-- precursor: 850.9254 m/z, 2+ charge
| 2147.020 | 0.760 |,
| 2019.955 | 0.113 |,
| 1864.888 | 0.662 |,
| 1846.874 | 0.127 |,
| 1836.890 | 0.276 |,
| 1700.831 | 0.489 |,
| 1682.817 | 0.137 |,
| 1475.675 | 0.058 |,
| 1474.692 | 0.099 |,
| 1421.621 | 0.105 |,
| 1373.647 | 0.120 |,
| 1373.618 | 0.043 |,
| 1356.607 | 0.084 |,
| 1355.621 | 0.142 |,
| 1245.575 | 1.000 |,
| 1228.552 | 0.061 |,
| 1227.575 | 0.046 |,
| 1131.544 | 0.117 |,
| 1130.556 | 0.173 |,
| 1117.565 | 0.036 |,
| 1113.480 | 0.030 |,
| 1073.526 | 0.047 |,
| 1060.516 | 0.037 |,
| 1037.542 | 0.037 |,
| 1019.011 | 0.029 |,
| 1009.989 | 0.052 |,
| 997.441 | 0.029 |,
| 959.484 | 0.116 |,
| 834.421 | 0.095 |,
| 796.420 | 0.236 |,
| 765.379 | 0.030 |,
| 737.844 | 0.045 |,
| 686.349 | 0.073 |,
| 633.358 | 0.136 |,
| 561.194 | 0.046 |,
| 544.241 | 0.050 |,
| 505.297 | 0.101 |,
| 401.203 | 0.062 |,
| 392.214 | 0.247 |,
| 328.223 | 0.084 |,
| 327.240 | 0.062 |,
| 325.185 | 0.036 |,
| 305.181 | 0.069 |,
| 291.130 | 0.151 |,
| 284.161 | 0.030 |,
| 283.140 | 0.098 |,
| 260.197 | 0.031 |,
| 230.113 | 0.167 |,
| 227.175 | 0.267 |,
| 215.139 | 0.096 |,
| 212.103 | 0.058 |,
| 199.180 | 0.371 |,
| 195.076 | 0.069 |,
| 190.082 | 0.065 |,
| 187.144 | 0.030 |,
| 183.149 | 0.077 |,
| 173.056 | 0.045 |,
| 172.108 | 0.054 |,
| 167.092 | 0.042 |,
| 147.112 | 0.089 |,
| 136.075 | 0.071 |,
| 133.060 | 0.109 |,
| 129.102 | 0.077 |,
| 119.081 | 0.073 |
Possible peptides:
1. ILTQN[+0.9840]GNYYQISGTK (confidence 0.99)
PTMs: deamidation on N5
Formula: C75H117N19O26
Calculated mass: 1699.8417 Da
Cleavages seen: 12 of 14
Species: Flavobacterium johnsoniae
Observed mass: 1699.836 Da
Peak annotations: {"y11": 1245.575, "a2": 199.180, "b2": 227.175, "y4": 392.214, "y7": 796.420, "y10": 1130.556, "TQ internal": 230.113, "y12-H2O": 1355.621, "y6": 633.358, "y8": 959.484, "y5": 505.297, "y13": 1474.692, "LT internal": 215.139, "y1": 147.112, "y12-NH3": 1356.607, "b3": 328.223, "y1-H2O": 129.102, "imm(Y)": 136.075, "y3": 305.181, "y11-NH3": 1228.552, "TQ-H2O internal": 212.103, "y9": 1073.526, "y11-H2O": 1227.575, "N[+0.9840]G internal": 173.056, "y13++": 737.844, "LT-CO internal": 187.144}

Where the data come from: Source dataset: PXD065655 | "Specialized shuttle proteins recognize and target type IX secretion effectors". Sample: Flavobacterium johnsoniae. Conditions of this sample: strain: CJ1827 (streptomycin-resistant derivative of ATCC 17061); material: cell lysate; medium: Casitone Yeast Extract (CYE); extract: anti-GFP co-immunoprecipitation after DSSO cross-linking. The proteins underwent trypsin digestion. MS/MS acquired on Q Exactive Plus. Where isotope peaks gave a fragment's charge, it was converted to its singly charged m/z.